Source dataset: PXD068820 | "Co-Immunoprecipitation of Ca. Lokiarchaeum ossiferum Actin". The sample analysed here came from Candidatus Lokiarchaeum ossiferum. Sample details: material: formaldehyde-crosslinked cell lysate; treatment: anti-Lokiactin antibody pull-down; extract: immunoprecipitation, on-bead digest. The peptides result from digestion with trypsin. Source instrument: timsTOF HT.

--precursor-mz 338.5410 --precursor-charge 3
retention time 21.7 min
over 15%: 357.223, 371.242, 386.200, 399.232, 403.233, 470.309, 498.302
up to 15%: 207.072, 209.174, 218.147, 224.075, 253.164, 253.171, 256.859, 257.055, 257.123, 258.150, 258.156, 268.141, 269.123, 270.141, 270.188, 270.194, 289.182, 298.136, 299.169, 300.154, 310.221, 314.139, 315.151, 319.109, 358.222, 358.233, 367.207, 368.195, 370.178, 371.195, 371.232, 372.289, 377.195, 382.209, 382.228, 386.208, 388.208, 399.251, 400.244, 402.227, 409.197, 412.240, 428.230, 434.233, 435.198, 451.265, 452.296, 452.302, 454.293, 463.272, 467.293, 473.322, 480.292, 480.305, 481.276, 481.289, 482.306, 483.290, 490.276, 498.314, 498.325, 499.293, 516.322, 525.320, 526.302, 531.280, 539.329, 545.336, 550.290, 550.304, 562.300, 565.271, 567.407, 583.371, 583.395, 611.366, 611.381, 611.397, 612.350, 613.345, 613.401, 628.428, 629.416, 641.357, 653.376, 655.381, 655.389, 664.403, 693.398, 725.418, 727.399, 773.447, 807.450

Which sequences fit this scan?
IREVLNAAK (99%)

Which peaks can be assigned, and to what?
218.147 -> y(2), 289.182 -> y(3), 403.233 -> y(4), 516.322 -> y(5), 270.194 -> b(2), 399.232 -> b(3), 498.302 -> b(4), 611.381 -> b(5), 725.418 -> b(6), 386.200 -> y(4)-NH3, 499.293 -> y(5)-NH3, 727.399 -> y(7)-NH3, 253.164 -> b(2)-NH3, 382.209 -> b(3)-NH3, 480.292 -> b(4)-H2O, 481.276 -> b(4)-NH3, 371.242 -> a(3), 470.309 -> a(4), 257.123 -> int. NAA, 299.169 -> int. LNA